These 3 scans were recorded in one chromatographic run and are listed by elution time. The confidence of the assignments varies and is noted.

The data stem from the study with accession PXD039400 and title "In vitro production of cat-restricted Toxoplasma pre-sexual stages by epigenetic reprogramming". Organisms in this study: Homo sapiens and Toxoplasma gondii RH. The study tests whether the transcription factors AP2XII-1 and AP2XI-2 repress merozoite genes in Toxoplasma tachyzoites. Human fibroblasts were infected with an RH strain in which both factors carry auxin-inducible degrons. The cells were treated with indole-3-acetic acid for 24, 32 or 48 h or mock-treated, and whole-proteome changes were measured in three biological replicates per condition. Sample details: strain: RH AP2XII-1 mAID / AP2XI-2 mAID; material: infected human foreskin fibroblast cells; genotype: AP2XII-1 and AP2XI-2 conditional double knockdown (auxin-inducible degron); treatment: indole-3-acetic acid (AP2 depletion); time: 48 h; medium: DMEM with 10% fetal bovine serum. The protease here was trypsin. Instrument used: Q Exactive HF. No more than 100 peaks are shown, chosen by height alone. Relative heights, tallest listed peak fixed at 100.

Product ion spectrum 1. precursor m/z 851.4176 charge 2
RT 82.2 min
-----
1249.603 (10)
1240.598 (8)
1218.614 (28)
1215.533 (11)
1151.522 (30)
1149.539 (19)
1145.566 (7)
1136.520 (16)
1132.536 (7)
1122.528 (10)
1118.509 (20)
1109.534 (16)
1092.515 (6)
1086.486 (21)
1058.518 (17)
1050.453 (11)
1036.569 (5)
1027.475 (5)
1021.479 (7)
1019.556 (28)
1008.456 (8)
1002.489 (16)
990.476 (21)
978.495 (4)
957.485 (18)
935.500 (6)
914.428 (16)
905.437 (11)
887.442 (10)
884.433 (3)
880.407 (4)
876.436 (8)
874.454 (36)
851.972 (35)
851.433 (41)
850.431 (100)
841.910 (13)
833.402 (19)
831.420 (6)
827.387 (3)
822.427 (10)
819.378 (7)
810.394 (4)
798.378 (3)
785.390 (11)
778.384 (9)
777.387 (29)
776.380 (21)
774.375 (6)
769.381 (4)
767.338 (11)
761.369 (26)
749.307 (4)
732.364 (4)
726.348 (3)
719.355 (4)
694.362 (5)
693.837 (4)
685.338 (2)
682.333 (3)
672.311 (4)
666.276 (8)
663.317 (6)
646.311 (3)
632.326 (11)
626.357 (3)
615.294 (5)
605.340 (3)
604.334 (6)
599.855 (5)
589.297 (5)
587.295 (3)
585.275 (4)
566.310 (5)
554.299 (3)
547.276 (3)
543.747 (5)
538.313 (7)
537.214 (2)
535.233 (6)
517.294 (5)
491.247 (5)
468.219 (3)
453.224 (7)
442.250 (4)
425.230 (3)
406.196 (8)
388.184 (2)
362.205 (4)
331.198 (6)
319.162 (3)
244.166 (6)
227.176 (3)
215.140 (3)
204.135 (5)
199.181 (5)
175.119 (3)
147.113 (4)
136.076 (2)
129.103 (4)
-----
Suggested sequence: FPAHIQQLTMESN(+0.98)GK (98%)
Mods: deamidation on N13 | Precursor error: +0.8 ppm
Ion assignments:
129.103  y(1)-H2O
147.113  y(1)
204.135  y(2)
319.162  y(3)
388.184  y(4)-H2O
406.196  y(4)
425.230  a(4)
453.224  b(4)
535.233  y(5)
538.313  a(5)
566.310  b(5)
666.276  y(6)
685.338  y(12)-NH3 2+
693.837  y(12) 2+
694.362  b(6)
749.307  y(7)-H2O
767.338  y(7)
769.381  y(14)-NH3 2+
822.427  b(7)
880.407  y(8)
935.500  b(8)
1008.456  y(9)
1036.569  b(9)
1118.509  y(10)-H2O
1136.520  y(10)
1249.603  y(11)

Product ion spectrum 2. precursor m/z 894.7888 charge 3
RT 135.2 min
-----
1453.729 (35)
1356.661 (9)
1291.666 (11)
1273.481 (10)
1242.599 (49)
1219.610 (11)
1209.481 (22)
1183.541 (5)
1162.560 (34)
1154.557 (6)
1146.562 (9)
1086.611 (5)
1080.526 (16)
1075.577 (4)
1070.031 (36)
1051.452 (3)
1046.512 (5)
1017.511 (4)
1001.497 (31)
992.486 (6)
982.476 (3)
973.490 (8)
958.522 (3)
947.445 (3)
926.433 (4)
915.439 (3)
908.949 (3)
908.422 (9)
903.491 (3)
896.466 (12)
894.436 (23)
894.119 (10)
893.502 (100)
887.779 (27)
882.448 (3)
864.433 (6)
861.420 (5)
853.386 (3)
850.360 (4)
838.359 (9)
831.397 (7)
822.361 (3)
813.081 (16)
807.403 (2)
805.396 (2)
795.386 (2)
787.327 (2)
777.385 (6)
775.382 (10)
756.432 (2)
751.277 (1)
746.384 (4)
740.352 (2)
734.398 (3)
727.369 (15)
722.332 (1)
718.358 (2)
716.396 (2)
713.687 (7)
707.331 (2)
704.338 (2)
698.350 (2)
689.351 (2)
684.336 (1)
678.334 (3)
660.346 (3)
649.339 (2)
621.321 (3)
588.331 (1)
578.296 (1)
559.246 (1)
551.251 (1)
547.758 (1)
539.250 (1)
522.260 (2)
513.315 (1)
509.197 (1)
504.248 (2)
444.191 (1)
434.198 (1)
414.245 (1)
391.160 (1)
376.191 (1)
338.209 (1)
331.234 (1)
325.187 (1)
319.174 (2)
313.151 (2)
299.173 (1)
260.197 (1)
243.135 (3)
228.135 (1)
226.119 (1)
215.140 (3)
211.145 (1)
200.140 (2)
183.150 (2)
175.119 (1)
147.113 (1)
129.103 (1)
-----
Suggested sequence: ELLGQHGEWREEEKELQQEALK at M+3 (99%)
Mods: none
Ion assignments:
129.103  y(1)-H2O
147.113  y(1)
215.140  a(2)
243.135  b(2)
260.197  y(2)
299.173  LGQ internal
331.234  y(3)
338.209  b(3)-H2O
588.331  y(5)
660.346  b(6)-H2O
716.396  y(6)
718.358  b(7)-NH3
775.382  y(19) 3+
813.081  y(20) 3+
861.420  b(14) 2+
864.433  b(8)
887.779  prec-H2O 3+
958.522  y(8)
982.476  b(16) 2+
992.486  y(16)-H2O 2+
1001.497  y(16) 2+
1046.512  b(17) 2+
1070.031  y(17) 2+
1086.611  y(9)
1162.560  y(19) 2+

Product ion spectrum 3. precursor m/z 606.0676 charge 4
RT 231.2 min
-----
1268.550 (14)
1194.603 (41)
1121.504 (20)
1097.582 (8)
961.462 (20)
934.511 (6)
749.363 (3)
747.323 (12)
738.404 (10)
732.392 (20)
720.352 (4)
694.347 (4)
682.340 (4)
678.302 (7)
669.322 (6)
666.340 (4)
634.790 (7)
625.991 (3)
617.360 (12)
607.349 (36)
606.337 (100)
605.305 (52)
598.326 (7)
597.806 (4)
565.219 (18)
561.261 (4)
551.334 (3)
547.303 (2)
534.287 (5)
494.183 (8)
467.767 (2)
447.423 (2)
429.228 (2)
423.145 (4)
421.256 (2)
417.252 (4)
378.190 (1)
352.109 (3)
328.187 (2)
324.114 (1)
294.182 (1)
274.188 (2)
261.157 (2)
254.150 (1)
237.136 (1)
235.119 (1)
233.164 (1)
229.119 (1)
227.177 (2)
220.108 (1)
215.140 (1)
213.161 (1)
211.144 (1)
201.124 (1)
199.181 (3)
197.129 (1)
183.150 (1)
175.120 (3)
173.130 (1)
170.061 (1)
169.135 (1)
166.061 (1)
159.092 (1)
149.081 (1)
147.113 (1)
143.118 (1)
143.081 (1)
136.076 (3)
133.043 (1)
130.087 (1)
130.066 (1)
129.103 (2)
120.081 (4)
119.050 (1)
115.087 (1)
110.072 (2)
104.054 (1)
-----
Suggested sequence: C(+39.99)AHAAALSLIVHPDHLDSLIER (70%); alternatively something unlisted (30%)
Ion assignments:
110.072  immonium H
115.087  AA-CO internal
143.081  AA internal
173.130  LS-CO internal
175.120  y(1)
199.181  LI-CO internal
201.124  LS internal
213.161  IV internal
227.177  LI internal
229.119  LD internal
235.119  HP internal
237.136  VH internal
324.114  a(3)
328.187  y(8) 3+
352.109  b(3)
417.252  y(3)
423.145  b(4)
494.183  b(5)
565.219  b(6)
597.806  y(10) 2+
617.360  y(5)
666.340  y(11) 2+
678.302  b(7)
720.352  b(14) 2+
732.392  y(6)
747.323  b(8)-H2O
1194.603  y(10)